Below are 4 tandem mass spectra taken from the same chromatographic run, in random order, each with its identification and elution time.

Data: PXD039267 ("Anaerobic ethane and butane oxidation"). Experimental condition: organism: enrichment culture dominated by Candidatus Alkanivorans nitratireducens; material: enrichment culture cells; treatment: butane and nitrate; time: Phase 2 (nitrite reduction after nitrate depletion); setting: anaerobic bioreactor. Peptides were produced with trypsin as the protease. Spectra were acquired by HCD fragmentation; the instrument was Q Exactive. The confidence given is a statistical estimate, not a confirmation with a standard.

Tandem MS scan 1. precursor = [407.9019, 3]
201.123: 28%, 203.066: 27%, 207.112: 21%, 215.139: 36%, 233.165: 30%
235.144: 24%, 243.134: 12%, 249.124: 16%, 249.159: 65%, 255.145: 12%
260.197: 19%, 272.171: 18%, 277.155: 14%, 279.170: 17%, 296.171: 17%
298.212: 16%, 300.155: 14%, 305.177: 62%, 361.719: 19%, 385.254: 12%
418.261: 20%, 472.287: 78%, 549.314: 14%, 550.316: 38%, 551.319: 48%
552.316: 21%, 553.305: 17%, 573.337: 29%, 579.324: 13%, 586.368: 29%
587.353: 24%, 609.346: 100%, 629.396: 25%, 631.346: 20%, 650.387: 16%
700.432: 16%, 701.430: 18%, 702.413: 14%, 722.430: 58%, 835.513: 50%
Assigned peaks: 272.171 (y2), 385.254 (y3), 472.287 (y4), 609.346 (y5), 305.177 (y5²⁺), 722.430 (y6), 361.719 (y6²⁺), 835.513 (y7), 418.261 (y7²⁺), 203.066 (b2), 255.145 (y2-NH3), 296.171 (y5-H2O²⁺), 201.123 (SL internal), 298.212 (AIL internal), 300.155 (DAI internal)
Call: SDAILLHSLPR, almost certain, 99%
RT (min): 51.2

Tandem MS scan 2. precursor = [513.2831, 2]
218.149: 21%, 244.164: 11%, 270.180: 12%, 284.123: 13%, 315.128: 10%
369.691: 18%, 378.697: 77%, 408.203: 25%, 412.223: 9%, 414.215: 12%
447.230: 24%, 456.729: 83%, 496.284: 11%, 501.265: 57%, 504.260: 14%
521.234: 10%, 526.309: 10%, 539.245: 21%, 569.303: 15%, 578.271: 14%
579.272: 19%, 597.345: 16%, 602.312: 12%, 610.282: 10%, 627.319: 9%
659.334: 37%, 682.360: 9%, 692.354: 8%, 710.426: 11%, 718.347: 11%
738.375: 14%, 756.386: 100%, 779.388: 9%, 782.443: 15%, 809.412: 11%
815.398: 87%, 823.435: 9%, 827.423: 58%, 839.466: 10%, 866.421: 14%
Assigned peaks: 218.149 (y2), 501.265 (y5), 602.312 (y6), 659.334 (y7), 756.386 (y8), 378.697 (y8²⁺), 827.423 (y9), 414.215 (y9²⁺), 270.180 (b3), 738.375 (y8-H2O), 369.691 (y8-H2O²⁺), 809.412 (y9-H2O), 284.123 (PAD internal), 539.245 (PGTPAD internal)
Call: VVAPGTPADAK, almost certain, 99%
RT (min): 25.9

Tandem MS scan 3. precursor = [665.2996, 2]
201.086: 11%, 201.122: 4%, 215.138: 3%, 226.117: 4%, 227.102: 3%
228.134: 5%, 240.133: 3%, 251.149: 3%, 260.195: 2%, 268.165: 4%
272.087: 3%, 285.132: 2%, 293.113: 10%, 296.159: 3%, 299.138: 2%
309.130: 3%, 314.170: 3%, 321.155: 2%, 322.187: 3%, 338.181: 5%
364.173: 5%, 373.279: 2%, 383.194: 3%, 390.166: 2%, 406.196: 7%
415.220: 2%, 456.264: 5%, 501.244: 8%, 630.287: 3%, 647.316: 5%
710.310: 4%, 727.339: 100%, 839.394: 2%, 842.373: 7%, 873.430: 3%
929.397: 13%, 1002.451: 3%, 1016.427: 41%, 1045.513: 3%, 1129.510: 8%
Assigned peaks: 338.181 (y2), 501.244 (y3), 630.287 (y4), 727.339 (y5), 364.173 (y5²⁺), 842.373 (y6), 929.397 (y7), 1016.427 (y8), 1129.510 (y9), 201.086 (b2), 314.170 (b3), 321.155 (y2-NH3), 710.310 (y5-NH3), 296.159 (b3-H2O), 383.194 (b4-H2O), 201.122 (IS internal), 227.102 (PE internal), 293.113 (EY internal), 390.166 (PEY internal)
Call: EAISSDPEYYR, almost certain, 99%
RT (min): 40.2

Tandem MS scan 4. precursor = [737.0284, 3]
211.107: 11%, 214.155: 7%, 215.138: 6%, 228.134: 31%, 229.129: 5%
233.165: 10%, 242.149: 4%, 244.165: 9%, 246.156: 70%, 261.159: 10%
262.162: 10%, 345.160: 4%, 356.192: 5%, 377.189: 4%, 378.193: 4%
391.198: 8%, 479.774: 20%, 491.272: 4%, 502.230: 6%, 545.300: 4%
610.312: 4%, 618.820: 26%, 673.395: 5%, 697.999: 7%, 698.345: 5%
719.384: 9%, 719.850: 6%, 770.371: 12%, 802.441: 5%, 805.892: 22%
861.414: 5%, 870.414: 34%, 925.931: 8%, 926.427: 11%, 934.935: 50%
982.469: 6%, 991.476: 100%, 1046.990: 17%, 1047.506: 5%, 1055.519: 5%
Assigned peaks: 545.300 (y4), 673.395 (y5), 802.441 (y6), 479.774 (y7²⁺), 618.820 (y9²⁺), 719.850 (y11²⁺), 770.371 (y12²⁺), 805.892 (y13²⁺), 870.414 (y14²⁺), 934.935 (y15²⁺), 991.476 (y16²⁺), 228.134 (b2), 610.312 (y9-NH3²⁺), 861.414 (y14-H2O²⁺), 925.931 (y15-H2O²⁺), 926.427 (y15-NH3²⁺), 982.469 (y16-H2O²⁺), 1046.990 (y17-NH3²⁺), 211.107 (b2-NH3), 214.155 (QI-CO internal), 242.149 (QI internal)
Call: VQIEEATSDYDREKLQER, almost certain, 99%
RT (min): 40.5